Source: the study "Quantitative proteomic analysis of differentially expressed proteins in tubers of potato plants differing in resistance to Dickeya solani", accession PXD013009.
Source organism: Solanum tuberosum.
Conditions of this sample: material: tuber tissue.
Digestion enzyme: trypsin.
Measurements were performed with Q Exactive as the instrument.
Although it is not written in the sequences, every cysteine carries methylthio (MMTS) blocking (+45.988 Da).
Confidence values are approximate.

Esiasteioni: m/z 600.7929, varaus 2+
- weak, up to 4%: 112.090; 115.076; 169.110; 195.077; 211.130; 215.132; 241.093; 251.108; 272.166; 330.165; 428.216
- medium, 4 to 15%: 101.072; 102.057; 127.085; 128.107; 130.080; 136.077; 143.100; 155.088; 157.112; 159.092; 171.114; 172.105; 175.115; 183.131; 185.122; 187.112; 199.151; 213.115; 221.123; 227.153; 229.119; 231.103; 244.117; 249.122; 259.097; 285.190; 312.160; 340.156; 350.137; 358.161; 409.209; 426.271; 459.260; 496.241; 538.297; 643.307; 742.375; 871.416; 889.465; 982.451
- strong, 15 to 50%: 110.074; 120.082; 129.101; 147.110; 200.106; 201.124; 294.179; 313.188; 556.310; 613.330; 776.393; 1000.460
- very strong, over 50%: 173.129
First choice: TVEEVFSDFK - very high
Formula: C55H81N11O19; Calculated monoisotopic mass: 1199.5710 Da; Mass error: +0.2 ppm; Explained intensity: 41%; Bonds covered: 8 of 9; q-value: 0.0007; Organism: Solanum tuberosum; Precursor neutral mass: 1199.571 Da; Residues whose order the peaks leave open: T1-V2
Fragment annotation: 147.110 (y1 +K) | 294.179 (y2 +F) | 409.209 (y3 +D) | 496.241 (y4 +S) | 643.307 (y5 +F) | 742.375 (y6 +V) | 871.416 (y7 +E) | 1000.460 (y8 +E) | 201.124 (b2 +TV) | 330.165 (b3 +E) | 129.101 (y1-H2O) | 982.451 (y8-H2O) | 312.160 (b3-H2O) | 173.129 (a2) | 358.161 (internal VEE) | 120.082 (immonium F)